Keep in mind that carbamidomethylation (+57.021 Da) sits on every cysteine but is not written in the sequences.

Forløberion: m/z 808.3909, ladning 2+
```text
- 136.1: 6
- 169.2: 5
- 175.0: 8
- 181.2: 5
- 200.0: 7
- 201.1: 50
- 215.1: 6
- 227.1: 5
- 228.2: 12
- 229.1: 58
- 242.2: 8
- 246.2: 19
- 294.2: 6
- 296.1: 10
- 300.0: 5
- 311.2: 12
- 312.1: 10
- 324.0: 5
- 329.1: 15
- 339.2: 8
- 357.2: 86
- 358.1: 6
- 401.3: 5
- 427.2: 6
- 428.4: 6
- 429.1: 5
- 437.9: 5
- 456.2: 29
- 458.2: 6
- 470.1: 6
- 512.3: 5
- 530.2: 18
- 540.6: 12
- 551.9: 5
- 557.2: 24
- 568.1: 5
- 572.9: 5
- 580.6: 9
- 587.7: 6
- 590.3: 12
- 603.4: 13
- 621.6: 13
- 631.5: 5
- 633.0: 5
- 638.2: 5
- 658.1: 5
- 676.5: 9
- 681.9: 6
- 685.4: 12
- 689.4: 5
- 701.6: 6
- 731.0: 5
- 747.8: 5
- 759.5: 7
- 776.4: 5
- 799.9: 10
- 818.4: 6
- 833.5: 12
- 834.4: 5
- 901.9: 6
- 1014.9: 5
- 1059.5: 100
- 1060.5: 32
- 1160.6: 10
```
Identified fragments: y9 (1059.5); b3 (357.2); b2 (229.1); a2 (201.1); y9 iso1 (1060.5); b4 (456.2); b5 (557.2); y2 (246.2); y9 2+ (530.2); a3 (329.1); y7 (833.5); y12-H2O 2+ (685.4); y2-H2O (228.2); y5 (590.3); y10 (1160.6); b3-H2O (339.2); y1 (175.0); a4 (428.4); b3 iso1 (358.1); y7 iso1 (834.4)
First choice: DLQVTPENESWAAR, probability 99%
Mods: none; Error: +2.1 ppm; Matched intensity: 64%; Cleavages seen: 8 of 13; Protein match: Uncharacterized protein (N4G62_02610, A0ABU5LLW7); Residues: 79-92; Precursor neutral mass: 1614.767 Da; Order not shown by the fragments: D1-L2, P6-E7, N8-E9, S10-A12

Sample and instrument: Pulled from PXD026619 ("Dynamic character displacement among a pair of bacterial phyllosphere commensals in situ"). The study covers Rhizobium sp. Leaf68 and Sphingomonas sp. Leaf257. Protease: trypsin. Mass spectrometer Orbitrap Fusion, fragmentation HCD. Fragment m/z values are accurate only to about 0.5.